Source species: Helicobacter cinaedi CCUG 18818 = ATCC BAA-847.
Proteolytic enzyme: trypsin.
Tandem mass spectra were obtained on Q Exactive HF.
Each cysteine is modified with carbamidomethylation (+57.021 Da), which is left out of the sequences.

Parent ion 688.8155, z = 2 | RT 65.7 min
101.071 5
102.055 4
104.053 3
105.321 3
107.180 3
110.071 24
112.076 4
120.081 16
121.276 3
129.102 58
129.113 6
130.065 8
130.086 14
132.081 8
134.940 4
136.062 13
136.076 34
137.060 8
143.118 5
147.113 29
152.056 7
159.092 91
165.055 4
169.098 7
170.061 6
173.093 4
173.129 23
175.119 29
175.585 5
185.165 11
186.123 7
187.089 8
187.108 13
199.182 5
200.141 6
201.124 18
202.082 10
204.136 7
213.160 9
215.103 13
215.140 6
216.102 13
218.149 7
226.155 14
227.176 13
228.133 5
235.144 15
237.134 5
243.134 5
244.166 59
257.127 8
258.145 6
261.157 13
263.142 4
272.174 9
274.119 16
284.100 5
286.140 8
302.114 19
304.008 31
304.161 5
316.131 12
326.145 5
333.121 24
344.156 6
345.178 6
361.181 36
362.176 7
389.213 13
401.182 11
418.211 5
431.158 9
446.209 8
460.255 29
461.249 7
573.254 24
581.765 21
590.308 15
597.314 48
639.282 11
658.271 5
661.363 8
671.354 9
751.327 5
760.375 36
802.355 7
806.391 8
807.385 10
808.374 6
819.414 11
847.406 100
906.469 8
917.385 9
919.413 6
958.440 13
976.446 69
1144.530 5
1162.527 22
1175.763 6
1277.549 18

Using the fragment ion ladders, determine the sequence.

The neutral mass is 1375.616 Da for the 2+ precursor at m/z 688.8155.

Series: y; read from: C-terminus; start: water plus a proton (19.018):
y1 175.119: +156.101 = R
y2 304.161: +129.042 = E
y3 361.181: +57.020 = G
y4 460.255: +99.074 = V
y5 597.314: +137.059 = H
y6 760.375: +163.061 = Y
y7 847.406: +87.031 = S
y8 976.446: +129.040 = E
y9 1162.527: +186.081 = W
y10 1277.549: +115.022 = D
Remainder from the last y ion to MH+: 99.07 = V

b ladder, read from the N-terminal end, beginning with a proton (1.007):
b2 215.103: +214.096 = a gap that fits D + V (order open)
b3 401.182: +186.079 = W
b? 917.385: +516.203 = a gap, left open

matched_peptide = VDWESYHVGER; calculated_mass = 1375.616 Da.

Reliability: firm
Identified fragments:
175.12  y1
304.16  y2
361.18  y3
460.26  y4
597.31  y5
760.38  y6
847.41  y7
976.45  y8
1162.53  y9
581.77  y9(2+)
1277.55  y10
639.28  y10(2+)
215.10  b2
401.18  b3
917.39  b7
344.16  y3-17
958.44  y8-18
1144.53  y9-18
573.25  y9-17(2+)
187.11  a2
237.13  internal HV
274.12  internal DW-28
286.14  internal VGE
302.11  internal DW
316.13  internal WE
431.16  internal DWE
102.06  Imm-E
110.07  Imm-H
129.11  Imm-R
136.08  Imm-Y
159.09  Imm-W